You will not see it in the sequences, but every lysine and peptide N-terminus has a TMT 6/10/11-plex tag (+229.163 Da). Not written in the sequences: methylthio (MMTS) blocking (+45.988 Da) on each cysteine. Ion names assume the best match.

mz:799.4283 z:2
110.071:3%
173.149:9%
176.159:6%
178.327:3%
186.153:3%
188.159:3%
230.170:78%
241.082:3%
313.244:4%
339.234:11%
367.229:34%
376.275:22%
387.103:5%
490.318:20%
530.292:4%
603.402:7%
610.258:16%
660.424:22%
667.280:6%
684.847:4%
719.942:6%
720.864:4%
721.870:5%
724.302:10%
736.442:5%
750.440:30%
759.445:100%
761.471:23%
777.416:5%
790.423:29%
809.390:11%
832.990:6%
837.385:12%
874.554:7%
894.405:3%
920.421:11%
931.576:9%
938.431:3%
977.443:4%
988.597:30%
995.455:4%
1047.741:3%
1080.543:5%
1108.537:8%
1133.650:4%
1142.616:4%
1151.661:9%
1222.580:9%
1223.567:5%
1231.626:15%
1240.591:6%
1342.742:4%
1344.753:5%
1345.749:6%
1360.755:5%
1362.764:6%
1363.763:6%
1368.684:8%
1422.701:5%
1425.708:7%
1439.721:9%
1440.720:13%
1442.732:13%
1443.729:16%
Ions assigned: 376.275 y1 +K, 490.318 y2 +N, 603.402 y3 +L, 660.424 y4 +G, 761.471 y5 +T, 874.554 y6 +L, 931.576 y7 +G, 988.597 y8 +G, 1231.626 y9 +Y[+79.9663], 367.229 b1 +H, 610.258 b2 +Y[+79.9663], 667.280 b3 +G, 724.302 b4 +G, 837.385 b5 +L, 938.431 b6 +T, 995.455 b7 +G, 1108.537 b8 +L, 1222.580 b9 +N, 920.421 b6-H2O, 977.443 b7-H2O, 339.234 a1, 809.390 a5, 1080.543 a8, 750.440 prec-H3PO4++, 790.423 prec-H2O++, 110.071 imm(H), 230.170 whole tag
Best match: HY[+79.9663]GGLTGLNK, probability 99%
Modified residues: phosphorylation on Y2 | Elemental formula: C63[13C]8H115N16[15N]2O21P | Theoretical neutral mass: 1596.8431 Da | Precursor mass error: -0.7 ppm | Residues the ladder does not order: none

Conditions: The sample is from Mus musculus. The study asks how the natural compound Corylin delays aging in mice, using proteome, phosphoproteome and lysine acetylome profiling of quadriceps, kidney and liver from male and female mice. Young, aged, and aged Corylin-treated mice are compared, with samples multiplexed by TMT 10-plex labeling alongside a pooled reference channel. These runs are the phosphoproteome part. The sample: strain: C57BL/6J; material: quadriceps muscle; extract: TiO2 phosphopeptide enrichment (acetyl-lysine flow-through); sex: male; mixed groups: young, aged, aged + Corylin, pooled reference. The proteins had been digested by trypsin. The data come from Orbitrap Fusion Lumos.